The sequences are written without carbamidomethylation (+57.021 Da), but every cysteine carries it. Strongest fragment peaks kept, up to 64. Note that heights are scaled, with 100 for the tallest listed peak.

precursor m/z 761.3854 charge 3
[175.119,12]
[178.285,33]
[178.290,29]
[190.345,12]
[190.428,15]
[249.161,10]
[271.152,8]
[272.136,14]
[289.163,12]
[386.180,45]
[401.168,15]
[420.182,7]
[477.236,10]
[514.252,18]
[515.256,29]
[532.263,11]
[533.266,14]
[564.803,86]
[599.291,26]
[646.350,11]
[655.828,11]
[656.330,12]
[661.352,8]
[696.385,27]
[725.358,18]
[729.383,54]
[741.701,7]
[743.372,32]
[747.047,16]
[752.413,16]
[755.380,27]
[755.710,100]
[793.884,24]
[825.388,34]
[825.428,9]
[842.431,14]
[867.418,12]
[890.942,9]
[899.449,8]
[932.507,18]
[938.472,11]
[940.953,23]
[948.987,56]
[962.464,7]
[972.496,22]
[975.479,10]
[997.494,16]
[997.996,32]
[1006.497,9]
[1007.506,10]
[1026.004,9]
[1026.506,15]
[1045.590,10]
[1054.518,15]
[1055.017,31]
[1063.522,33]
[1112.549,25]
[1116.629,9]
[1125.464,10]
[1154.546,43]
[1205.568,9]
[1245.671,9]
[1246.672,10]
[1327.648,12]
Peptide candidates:
  RNDVNPEITDRFEFFIGGR: secure
Modified residues: none
Theoretical neutral mass: 2281.1240 Da
Matched intensity: 67%
Bonds covered: 16 of 18
Neutral mass: 2281.134 Da
Interpreted peaks: 175.119 y1, 289.163 y3, 696.385 y6, 825.428 y7, 972.496 y8, 564.803 y9^2, 729.383 y12^2, 842.431 y14^2, 899.449 y15^2, 948.987 y16^2, 1006.497 y17^2, 1063.522 y18^2, 271.152 b2, 386.180 b3, 599.291 b5, 825.388 b7, 938.472 b8, 1154.546 b10, 655.828 b11^2, 793.884 b13^2, 867.418 b14^2, 940.953 b15^2, 997.494 b16^2, 1026.004 b17^2, 1054.518 b18^2, 272.136 y3-NH3, 1327.648 y11-NH3, 890.942 y15-NH3^2, 997.996 y17-NH3^2, 1055.017 y18-NH3^2, 755.380 parent-H2O^3, 755.710 parent-NH3^3, 656.330 b11^2 isotope, 1026.506 b17^2 isotope

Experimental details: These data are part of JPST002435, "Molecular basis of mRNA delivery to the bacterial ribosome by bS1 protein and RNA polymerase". Source species: Escherichia coli. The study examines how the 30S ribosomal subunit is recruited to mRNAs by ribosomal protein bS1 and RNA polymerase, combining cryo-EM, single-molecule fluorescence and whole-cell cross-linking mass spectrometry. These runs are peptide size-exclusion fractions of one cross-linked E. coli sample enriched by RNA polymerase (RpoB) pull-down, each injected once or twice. Sample details: fraction: peptide SEC fraction 10. Protein cleavage by trypsin. The fragmentation method was HCD, and the measurements were made on Orbitrap Fusion Lumos.